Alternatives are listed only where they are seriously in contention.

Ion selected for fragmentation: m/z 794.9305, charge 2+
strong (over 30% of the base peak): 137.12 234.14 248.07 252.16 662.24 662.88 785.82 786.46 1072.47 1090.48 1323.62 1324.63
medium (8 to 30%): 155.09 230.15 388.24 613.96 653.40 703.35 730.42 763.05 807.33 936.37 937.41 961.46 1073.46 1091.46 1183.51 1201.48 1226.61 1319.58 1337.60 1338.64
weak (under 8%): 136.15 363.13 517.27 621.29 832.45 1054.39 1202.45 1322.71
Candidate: EK(+8)PK(+8)EEEWEK(+8)PK(+8)
Assignment confidence: 99%
Mods: a heavy SILAC label on K2, a heavy SILAC label on K4, a heavy SILAC label on K10 and a heavy SILAC label on K12
Elemental formula: C46[13C]24H109N9[15N]8O23
Precursor error: +0.9 ppm
Matched intensity: 79%
Bonds covered: 11 of 11
Protein: Serrate RNA effector molecule homolog (SRRT, Q9BXP5)
Taxon: Homo sapiens
Fragment matches: y1-H2O 137.12; y2 252.16; y10(2+) 662.24; y10 1323.62; y2-H2O 234.14; b2-H2O 248.07; b8 1072.47; y10 iso1 1324.63; y8 1090.48; parent-H2O(2+) 785.82; y3 388.24; y9(2+) 613.96; y8 iso1 1091.46; b10 1337.60; y10-H2O(2+) 653.40; y11(2+) 730.42; y5 703.35; y7 961.46; b9-H2O 1183.51; y9 1226.61; b9 1201.48; b10 iso1 1338.64; b10-H2O 1319.58; y1 155.09; y6 832.45; b3 363.13; b8-H2O 1054.39; b9 iso1 1202.45; y4 517.27

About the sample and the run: Organism: Homo sapiens. Instrument = Orbitrap Fusion. Expect fragment mass errors of up to 0.5 m/z.